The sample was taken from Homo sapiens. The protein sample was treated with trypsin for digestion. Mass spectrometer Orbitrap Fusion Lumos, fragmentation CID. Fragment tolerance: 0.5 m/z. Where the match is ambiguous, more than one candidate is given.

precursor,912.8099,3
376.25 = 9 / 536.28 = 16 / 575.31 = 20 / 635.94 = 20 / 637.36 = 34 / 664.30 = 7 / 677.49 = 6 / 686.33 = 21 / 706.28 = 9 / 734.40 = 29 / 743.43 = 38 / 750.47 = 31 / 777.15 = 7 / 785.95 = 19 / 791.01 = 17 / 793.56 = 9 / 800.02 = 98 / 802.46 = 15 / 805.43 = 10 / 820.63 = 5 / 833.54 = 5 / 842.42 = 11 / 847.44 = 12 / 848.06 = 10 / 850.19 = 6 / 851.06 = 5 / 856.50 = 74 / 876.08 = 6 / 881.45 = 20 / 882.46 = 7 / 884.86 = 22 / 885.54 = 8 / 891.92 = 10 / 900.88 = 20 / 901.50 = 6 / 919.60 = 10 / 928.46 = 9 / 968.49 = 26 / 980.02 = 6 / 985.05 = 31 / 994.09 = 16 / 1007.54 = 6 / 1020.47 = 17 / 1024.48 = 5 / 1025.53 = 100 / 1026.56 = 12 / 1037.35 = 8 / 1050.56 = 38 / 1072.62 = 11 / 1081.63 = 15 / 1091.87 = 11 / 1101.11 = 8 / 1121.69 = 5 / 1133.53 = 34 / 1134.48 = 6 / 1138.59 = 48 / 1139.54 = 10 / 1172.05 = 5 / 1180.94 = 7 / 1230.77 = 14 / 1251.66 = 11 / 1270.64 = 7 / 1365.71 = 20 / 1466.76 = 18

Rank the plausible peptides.
(tmt)-TEDMVSQLHTNLLGSMLTC(cam)K(tmt)
P(correct): 99%

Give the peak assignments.
376.25,y1
536.28,y2
637.36,y3
750.47,y4
881.45,y5
968.49,y6
1025.53,y7
1138.59,y8
1251.66,y9
1365.71,y10
1466.76,y11
802.46,y12++
1081.63,y17++
575.31,b3
706.28,b4
805.43,b5
1020.47,b7
1133.53,b8
1270.64,b9
635.94,b9++
686.33,b10++
743.43,b11++
800.02,b12++
856.50,b13++
884.86,b14++
928.46,b15++
994.09,b16++
1050.56,b17++
1101.11,b18++
1180.94,b19++
793.56,y12-H2O++
1072.62,y17-H2O++
677.49,b10-H2O++
791.01,b12-H2O++
847.44,b13-H2O++
876.08,b14-H2O++
919.60,b15-H2O++
985.05,b16-H2O++
1172.05,b19-H2O++
734.40,y11++ or b11-H2O++
882.46,y5 isotope
1026.56,y7 isotope
1134.48,b8 isotope
1139.54,y8 isotope